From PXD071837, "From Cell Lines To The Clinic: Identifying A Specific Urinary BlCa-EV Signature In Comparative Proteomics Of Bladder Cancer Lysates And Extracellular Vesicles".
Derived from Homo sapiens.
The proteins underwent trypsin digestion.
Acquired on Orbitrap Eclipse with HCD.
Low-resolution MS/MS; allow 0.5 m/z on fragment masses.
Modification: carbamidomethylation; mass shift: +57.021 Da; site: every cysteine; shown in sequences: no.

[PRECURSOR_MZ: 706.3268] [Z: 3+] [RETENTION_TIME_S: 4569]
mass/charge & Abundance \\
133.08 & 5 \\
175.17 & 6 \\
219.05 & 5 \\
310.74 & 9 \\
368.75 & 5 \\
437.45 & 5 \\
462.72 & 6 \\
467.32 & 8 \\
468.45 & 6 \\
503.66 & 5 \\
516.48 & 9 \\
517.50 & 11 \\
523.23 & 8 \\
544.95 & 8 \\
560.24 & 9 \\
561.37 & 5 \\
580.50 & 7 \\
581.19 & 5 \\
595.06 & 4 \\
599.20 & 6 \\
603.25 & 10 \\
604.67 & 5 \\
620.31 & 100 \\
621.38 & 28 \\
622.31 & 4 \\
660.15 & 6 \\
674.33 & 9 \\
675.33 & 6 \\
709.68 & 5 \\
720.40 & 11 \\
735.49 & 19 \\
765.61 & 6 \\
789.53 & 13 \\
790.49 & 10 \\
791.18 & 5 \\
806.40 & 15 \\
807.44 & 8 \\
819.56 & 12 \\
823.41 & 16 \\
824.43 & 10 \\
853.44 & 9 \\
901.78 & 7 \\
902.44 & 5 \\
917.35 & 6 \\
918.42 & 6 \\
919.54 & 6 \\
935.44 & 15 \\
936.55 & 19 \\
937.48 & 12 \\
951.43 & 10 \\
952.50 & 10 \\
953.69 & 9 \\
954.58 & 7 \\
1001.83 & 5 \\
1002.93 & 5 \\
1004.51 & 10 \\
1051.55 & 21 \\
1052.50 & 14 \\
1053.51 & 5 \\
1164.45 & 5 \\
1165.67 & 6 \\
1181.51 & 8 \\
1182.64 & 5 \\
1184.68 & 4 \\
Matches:
1. SELHIENLN(deam)MEADPGQYR | 0.60
2. SELHIEN(deam)LNMEADPGQYR | 0.35
The peaks do not settle the modification site.
Species: Homo sapiens
Peak annotations under the best match: y5 (620.31), y5 isotope (621.38), b9 (1051.55), b8 (936.55), y6 (735.49), b7 (823.41), y8 (935.44), y7 (806.40), b9 isotope (1052.50), b8 isotope (937.48), b9-H2O++ (517.50), y5-NH3 (603.25), y16++ (951.43), b7 isotope (824.43), y5++ (310.74), y10 (1181.51), y4 (523.23), b4 (467.32), y7 isotope (807.44), y1 (175.17), y8-H2O (917.35)